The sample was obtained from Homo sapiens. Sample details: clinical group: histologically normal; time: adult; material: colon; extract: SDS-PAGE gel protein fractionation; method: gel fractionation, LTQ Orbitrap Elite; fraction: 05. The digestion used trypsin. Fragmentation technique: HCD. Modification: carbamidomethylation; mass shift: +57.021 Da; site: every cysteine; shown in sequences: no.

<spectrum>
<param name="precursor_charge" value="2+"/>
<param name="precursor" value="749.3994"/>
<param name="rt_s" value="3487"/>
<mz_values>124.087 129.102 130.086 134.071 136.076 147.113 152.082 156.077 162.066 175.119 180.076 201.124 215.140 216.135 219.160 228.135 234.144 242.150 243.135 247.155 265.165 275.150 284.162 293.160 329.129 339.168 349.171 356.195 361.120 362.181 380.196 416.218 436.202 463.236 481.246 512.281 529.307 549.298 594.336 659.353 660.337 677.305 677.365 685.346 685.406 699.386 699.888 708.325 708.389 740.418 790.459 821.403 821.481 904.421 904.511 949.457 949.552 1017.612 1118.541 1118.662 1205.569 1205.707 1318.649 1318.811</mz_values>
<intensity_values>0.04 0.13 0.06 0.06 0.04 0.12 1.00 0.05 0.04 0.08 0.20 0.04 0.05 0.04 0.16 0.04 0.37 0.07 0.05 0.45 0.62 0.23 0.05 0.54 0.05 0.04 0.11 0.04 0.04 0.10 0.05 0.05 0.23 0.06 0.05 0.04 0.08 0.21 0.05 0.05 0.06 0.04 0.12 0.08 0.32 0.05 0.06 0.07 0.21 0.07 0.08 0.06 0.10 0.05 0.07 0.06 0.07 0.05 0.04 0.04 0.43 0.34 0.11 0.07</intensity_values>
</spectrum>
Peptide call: [Acetyl]-HISTLNIQLSDSK (99%)
Modified residues: acetylation on the N-terminus
Molecular formula: C64H108N18O23
Backbone bonds with an ion: 8 of 12
Species: Homo sapiens
Peaks accounted for:
152.082,a1
265.165,a2
293.160,b2
234.144,y2
275.150,b2-H2O
436.202,y4
180.076,b1
129.102,y1-H2O
147.113,y1
349.171,y3
362.181,b3-H2O
242.150,internal IQ
130.086,y1-NH3
463.236,b4-H2O
380.196,b3
215.140,internal TL
481.246,b4
356.195,internal NIQ
228.135,internal LN
201.124,internal IS
216.135,y2-H2O